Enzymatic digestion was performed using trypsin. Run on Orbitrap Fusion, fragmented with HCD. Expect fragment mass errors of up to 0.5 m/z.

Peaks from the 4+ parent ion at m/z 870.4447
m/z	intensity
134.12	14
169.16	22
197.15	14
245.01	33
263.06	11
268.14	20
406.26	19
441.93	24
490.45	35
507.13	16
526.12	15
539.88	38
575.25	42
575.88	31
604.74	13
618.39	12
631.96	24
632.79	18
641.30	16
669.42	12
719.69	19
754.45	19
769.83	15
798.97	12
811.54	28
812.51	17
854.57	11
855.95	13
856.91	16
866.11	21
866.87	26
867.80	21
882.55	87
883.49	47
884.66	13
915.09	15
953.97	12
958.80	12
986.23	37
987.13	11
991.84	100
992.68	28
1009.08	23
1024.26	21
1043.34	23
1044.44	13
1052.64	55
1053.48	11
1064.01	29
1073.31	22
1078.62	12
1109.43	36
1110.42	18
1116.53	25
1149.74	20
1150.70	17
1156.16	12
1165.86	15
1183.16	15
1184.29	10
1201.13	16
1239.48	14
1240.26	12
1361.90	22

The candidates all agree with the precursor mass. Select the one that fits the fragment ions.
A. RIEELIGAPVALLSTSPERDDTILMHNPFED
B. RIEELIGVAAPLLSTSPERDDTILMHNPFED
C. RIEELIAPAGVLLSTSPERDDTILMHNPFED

Option A: RIEELIGAPVALLSTSPERDDTILMHNPFED.

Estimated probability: 99%
Identified fragments: {"y1": 134.12, "y2": 263.06, "y4": 507.13, "y15^2+": 915.09, "y16^2+": 958.80, "y17^2+": 1009.08, "y18^2+": 1052.64, "y19^2+": 1109.43, "y20^2+": 1165.86, "y21^2+": 1201.13, "b5": 641.30, "b6": 754.45, "b7": 811.54, "b7^2+": 406.26, "b8": 882.55, "b8^2+": 441.93, "b9^2+": 490.45, "b10": 1078.62, "b10^2+": 539.88, "b11": 1149.74, "b11^2+": 575.25, "b12^2+": 631.96, "b23^2+": 1239.48, "b27^3+": 991.84, "b7 isotope": 812.51, "b8 isotope": 883.49, "b11 isotope": 1150.70}